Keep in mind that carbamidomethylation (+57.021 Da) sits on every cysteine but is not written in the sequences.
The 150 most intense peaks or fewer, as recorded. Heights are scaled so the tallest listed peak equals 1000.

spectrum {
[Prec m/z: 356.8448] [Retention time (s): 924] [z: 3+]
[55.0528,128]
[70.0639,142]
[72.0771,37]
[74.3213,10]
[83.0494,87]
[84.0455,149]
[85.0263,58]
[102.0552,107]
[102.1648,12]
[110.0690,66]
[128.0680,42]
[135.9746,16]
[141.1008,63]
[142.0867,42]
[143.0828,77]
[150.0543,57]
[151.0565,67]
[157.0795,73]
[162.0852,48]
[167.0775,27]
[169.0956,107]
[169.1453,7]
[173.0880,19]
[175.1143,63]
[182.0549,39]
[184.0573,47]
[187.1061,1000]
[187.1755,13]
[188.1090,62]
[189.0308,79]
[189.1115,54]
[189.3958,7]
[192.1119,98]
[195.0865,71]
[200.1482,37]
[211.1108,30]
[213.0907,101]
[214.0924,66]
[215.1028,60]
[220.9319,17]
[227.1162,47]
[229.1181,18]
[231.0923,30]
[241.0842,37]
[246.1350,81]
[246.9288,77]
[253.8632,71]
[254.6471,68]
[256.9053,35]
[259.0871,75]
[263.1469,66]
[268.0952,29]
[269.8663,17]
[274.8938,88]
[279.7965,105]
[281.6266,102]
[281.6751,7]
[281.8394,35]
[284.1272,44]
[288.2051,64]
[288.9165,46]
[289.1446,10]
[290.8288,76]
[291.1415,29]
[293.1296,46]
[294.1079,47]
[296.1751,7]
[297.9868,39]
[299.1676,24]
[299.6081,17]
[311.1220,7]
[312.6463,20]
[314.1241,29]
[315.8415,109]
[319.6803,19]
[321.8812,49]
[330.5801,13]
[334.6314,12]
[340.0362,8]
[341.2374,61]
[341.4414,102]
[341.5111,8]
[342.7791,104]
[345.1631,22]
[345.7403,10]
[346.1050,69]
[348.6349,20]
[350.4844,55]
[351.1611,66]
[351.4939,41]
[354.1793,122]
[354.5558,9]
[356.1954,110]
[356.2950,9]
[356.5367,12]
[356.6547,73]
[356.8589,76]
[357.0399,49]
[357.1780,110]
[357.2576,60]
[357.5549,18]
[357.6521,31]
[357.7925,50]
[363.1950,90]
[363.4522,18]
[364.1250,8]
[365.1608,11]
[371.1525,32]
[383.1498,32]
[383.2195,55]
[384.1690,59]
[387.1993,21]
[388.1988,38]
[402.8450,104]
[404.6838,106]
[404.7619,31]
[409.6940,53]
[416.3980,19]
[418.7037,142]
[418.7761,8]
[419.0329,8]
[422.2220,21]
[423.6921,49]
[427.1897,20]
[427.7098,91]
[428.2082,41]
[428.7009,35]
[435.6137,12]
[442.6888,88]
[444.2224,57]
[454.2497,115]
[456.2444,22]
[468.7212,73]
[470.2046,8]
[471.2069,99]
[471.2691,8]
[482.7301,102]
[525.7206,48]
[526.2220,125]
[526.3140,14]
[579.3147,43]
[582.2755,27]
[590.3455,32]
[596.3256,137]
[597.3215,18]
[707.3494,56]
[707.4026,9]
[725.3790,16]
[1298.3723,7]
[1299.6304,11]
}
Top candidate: DVEEAAAHAR
Match confidence: fairly high
Elemental formula: C43H69N15O17 | Calculated monoisotopic mass: 1067.4996 Da | Precursor error: +12.1 ppm | Share of listed intensity explained: 33% | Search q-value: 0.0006 | Species: Haloferax mediterranei | Order not shown by the fragments: D1-V2, H8-R10
Assigned peaks: 187.11 a2 | 84.05 imm E-H2O | 418.70 y8-H2O++ | 596.33 y6 | 526.22 b5-H2O | 354.18 y7-H2O++ | 454.25 y4 | 102.06 imm E | 192.11 y3++ | 427.71 y8++ | 363.20 y7++ | 468.72 y9-NH3++ | 110.07 imm H | 351.16 p-NH3+++ | 263.15 y5++ | 188.11 a2 iso1 | 215.10 b2 | 707.35 y7-H2O | 383.22 y3 | 428.21 y8++ iso1 | 351.49 p-NH3+++ iso1 | 725.38 y7

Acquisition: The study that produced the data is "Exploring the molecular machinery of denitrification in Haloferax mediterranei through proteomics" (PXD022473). Sampled organism(s): Haloferax mediterranei ATCC 33500. Sample details: strain: R-4 (ATCC 33500); material: membrane fraction (detergent micelles); genotype: wild type; treatment: anaerobic with 50 mM nitrate (denitrifying); time: 6 days anaerobic incubation; medium: 20% salt water with 0.5% yeast extract; extract: Triton X-100 solubilised membrane proteins; method: reversed-phase peptide LC, positive ESI QTOF, Auto MS/MS. Peptides were produced with trypsin as the protease. Spectra were acquired by CID fragmentation.